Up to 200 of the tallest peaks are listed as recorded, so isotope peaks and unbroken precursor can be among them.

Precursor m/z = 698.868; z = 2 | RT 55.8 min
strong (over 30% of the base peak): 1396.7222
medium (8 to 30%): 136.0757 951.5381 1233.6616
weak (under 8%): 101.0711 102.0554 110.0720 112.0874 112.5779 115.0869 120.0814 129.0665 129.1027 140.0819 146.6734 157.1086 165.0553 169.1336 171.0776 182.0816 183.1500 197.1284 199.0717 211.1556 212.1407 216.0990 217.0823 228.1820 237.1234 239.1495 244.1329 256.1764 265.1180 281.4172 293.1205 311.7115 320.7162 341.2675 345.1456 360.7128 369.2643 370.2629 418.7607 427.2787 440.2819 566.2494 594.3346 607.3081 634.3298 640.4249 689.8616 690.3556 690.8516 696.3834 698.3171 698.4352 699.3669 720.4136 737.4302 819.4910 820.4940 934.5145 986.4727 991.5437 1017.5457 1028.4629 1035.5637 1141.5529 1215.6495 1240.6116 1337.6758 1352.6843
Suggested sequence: RVLPRDVDTYY [99%]
Modifications: none
Organism: Homo sapiens
Observed mass: 1395.721 Da
Interpreted peaks: 112.0874 [imm R-NH3]; 136.0757 [imm Y]; 182.0816 [y1]; 228.1820 [a2]; 239.1495 [b2-NH3]; 256.1764 [b2]; 311.7115 [b5++]; 341.2675 [a3]; 345.1456 [y2]; 360.7128 [b6-NH3++]; 369.2643 [b3]; 418.7607 [b7++]; 689.8616 [precursor-H2O++]; 690.3556 [precursor-NH3++]; 690.8516 [precursor-NH3++ 13C]; 720.4136 [b6-NH3]; 819.4910 [b7-NH3]; 820.4940 [b7-NH3 13C]; 934.5145 [b8-NH3]; 951.5381 [b8]; 1028.4629 [y8]; 1035.5637 [b9-NH3]; 1141.5529 [y9]; 1215.6495 [b10]; 1240.6116 [y10]; 1396.7222 [precursor]

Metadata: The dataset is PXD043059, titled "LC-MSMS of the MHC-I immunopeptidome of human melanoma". The sample material stems from Homo sapiens. No enzymatic digestion preceded the measurement of these peptides. Spectrometer: orbitrap.